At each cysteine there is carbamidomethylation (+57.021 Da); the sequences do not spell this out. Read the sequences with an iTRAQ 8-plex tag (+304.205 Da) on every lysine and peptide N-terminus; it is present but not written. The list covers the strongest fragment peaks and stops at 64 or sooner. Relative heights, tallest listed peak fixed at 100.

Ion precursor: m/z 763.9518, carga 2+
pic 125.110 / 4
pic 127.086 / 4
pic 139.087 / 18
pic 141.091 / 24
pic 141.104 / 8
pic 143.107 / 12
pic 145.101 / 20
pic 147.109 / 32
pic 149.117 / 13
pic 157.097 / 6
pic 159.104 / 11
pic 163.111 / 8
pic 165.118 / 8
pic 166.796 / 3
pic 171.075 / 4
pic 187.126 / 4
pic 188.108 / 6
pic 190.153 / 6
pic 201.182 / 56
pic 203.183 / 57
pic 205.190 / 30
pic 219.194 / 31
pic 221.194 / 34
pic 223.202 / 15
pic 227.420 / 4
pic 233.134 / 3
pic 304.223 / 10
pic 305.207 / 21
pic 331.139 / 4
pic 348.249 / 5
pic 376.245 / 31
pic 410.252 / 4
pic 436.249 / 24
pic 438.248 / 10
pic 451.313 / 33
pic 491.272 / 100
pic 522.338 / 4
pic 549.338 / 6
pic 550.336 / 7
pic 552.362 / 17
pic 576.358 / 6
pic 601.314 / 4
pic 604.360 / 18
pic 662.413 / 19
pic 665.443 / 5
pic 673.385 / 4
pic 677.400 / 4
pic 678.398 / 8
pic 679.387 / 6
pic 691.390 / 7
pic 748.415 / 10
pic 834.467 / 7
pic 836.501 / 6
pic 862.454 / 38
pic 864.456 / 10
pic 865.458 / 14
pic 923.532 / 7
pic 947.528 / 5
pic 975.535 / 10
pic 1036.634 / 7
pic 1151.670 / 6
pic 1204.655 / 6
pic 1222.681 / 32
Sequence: ADISGNITK - 99%
Modifications: only the fixed ones
Formula: C52[13C]14H115N17[15N]2O21
Calculated mass: 1525.8925 Da
Error: -2.3 ppm
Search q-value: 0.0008
Fragment ions: b2 at 491.272, b6 at 862.454, y1 at 451.313, b1 at 376.245, b3 at 604.360, y2 at 552.362, b5 at 748.415, b7 at 975.535, b4 at 691.390, y7 at 1036.634, y6 at 923.532, y8 at 1151.670, a3 at 576.358, y5 at 836.501, y3 at 665.443, a1 at 348.249, b4-H2O at 673.385, y5-NH3++ at 410.252

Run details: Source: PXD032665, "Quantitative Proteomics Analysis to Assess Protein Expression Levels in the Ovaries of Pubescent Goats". Biological source: Capra hircus. Sample conditions: strain: Anhui white goat; material: ovary; itraq mix: prepubertal and pubertal ovaries. Protease: trypsin. These spectra were measured on Q Exactive HF.